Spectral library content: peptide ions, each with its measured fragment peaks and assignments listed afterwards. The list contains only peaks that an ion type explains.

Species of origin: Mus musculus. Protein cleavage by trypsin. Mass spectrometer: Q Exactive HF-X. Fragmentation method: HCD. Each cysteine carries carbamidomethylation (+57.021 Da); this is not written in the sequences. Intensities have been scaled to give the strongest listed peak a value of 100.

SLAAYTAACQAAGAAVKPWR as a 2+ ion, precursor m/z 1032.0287
* 175.1191 -> 21 "y1"
* 201.1234 -> 15 "b2"
* 272.1608 -> 37 "b3"
* 325.1888 -> 12 "b4-H2O"
* 343.1987 -> 38 "b4"
* 458.2523 -> 100 "y3"
* 488.2508 -> 11 "b5-H2O"
* 506.2612 -> 11 "b5"
* 586.3461 -> 43 "y4"
* 589.3015 -> 14 "b6-H2O"
* 607.3082 -> 13 "b6"
* 660.3345 -> 17 "b7-H2O"
* 685.4173 -> 14 "y5"
* 731.3701 -> 11 "b8-H2O"
* 749.3885 -> 10 "b8"
* 756.4547 -> 18 "y6"
* 779.3994 -> 11 "y15++"
* 860.9355 -> 22 "y16++"
* 884.5129 -> 35 "y8"
* 896.4586 -> 12 "y17++"
* 931.9807 -> 17 "y18++"
* 955.5533 -> 29 "y9"
* 1023.0207 -> 18 "p-H2O++"
* 1026.5850 -> 29 "y10"
* 1154.6313 -> 21 "y11"
* 1314.6799 -> 39 "y12"
* 1385.7062 -> 39 "y13"
* 1456.7380 -> 29 "y14"
* 1557.8025 -> 32 "y15"
How sure: 99%

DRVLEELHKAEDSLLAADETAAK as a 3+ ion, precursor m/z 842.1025
* 110.0717 -> 22 "imm. H"
* 129.1026 -> 29 "y1-H2O"
* 147.1132 -> 18 "y1"
* 218.1503 -> 22 "y2"
* 289.1874 -> 12 "y3"
* 390.2348 -> 15 "y4"
* 496.7625 -> 14 "b8++"
* 519.2783 -> 15 "y5"
* 560.8098 -> 100 "b9++"
* 587.3238 -> 12 "b10-H2O++"
* 596.3279 -> 49 "b10++"
* 634.3069 -> 11 "y6"
* 660.8498 -> 36 "b11++"
* 705.3424 -> 28 "y7"
* 718.3640 -> 46 "b12++"
* 742.3740 -> 20 "b6"
* 761.8815 -> 19 "b13++"
* 766.8954 -> 26 "y15++"
* 776.3792 -> 50 "y8"
* 803.7609 -> 19 "y22+++"
* 809.4161 -> 14 "b14-H2O++"
* 818.4213 -> 66 "b14++"
* 836.1021 -> 29 "p-H2O+++"
* 855.4589 -> 29 "b7"
* 874.9629 -> 39 "b15++"
* 889.4632 -> 49 "y9"
* 891.9686 -> 10 "y17++"
* 910.4824 -> 24 "b16++"
* 946.0032 -> 12 "b17++"
* 992.5190 -> 34 "b8"
* 1002.5482 -> 11 "y10"
* 1089.5817 -> 26 "y11"
* 1204.6061 -> 15 "y12"
* 1333.6521 -> 18 "y13"
* 1404.6877 -> 30 "y14"
How sure: 99%